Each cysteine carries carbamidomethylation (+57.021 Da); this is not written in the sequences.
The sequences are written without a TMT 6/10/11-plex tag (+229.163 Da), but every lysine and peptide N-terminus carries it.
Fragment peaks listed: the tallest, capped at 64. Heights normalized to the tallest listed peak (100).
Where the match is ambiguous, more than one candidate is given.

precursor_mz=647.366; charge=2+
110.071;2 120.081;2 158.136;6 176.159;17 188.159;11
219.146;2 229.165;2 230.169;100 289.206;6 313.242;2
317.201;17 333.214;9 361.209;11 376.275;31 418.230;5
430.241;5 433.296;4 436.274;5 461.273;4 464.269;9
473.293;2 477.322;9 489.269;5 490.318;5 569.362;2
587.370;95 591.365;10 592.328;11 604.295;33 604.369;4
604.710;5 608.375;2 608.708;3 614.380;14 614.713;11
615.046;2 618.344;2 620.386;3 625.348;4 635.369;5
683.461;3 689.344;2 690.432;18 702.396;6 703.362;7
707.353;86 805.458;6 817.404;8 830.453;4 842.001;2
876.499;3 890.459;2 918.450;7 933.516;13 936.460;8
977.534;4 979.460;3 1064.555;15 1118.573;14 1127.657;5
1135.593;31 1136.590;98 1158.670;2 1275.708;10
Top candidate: SFQDPNK
Probability correct: 0.99
Formula: C52[13C]8H94N12[15N]2O17
Backbone bonds with an ion: 6 of 6
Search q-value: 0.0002
Neutral mass: 1292.717 Da
Stretches of unproven order: none
Explained peaks:
- 376.275: y1
- 490.318: y2
- 587.370: y3
- 702.396: y4
- 830.453: y5
- 489.269: y6 2+
- 317.201: b1
- 464.269: b2
- 592.328: b3
- 707.353: b4
- 918.450: b6
- 473.293: y2-NH3
- 569.362: y3-H2O
- 689.344: b4-H2O
- 289.206: a1
- 436.274: a2
- 890.459: a6
- 120.081: imm. F
- 230.169: tag ion

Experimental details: The sample was prepared from Nematostella vectensis. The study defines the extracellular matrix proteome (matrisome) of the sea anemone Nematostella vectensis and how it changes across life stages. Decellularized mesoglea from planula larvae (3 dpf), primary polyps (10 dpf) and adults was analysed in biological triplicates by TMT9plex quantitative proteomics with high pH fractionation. The sample: material: decellularized mesoglea (extracellular matrix). The proteins underwent trypsin digestion. Data acquired on Q Exactive.